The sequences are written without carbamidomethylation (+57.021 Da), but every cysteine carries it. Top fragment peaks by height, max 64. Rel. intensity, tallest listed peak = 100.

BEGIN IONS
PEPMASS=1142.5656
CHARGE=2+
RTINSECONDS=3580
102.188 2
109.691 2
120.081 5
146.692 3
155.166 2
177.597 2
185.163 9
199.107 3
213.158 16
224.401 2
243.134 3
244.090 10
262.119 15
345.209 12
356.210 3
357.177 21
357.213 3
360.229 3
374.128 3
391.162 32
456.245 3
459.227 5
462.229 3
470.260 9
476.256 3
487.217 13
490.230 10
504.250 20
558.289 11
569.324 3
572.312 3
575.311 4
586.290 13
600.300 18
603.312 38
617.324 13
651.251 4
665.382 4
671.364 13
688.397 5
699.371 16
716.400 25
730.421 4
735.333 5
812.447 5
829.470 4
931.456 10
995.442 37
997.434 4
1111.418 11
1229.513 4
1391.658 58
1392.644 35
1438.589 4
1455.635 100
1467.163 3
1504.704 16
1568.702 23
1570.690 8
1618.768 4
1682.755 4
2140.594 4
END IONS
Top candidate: LVFNEILPESFPYM[Oxidation]NEPTK (fairly high, 90%)
Chemical formula: C106H158N22O32S | Calculated monoisotopic mass: 2283.1133 Da | Error: +1.5 ppm | Share of listed intensity explained: 53% | Protein: DNA-directed RNA polymerase subunit beta' (rpoC, P37871) | Protein positions: 565-583
Annotated peaks:
| m/z | ion |
|---|---|
| 345.209 | y3+ |
| 735.333 | y6+ |
| 995.442 | y8+ |
| 1455.635 | y12+ |
| 1568.702 | y13+ |
| 213.158 | b2+ |
| 360.229 | b3+ |
| 603.312 | b5+ |
| 716.400 | b6+ |
| 829.470 | b7+ |
| 456.245 | y4-H2O+ |
| 1438.589 | y12-NH3+ |
| 586.290 | b5-NH3+ |
| 699.371 | b6-NH3+ |
| 812.447 | b7-NH3+ |
| 185.163 | a2+ |
| 575.311 | a5+ |
| 688.397 | a6+ |
| 199.107 | internal-PT |
| 243.134 | internal-EI |
| 244.090 | internal-NE |
| 357.177 | internal-NEI |
| 470.260 | internal-NEIL |
| 490.230 | internal-VFNE |
| 120.081 | imm F |

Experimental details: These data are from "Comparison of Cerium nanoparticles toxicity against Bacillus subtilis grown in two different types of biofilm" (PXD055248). Species sampled: Bacillus subtilis. The sample: strain: NCIB3610. Enzymatic digestion was performed using trypsin. Analysis was carried out on Q Exactive.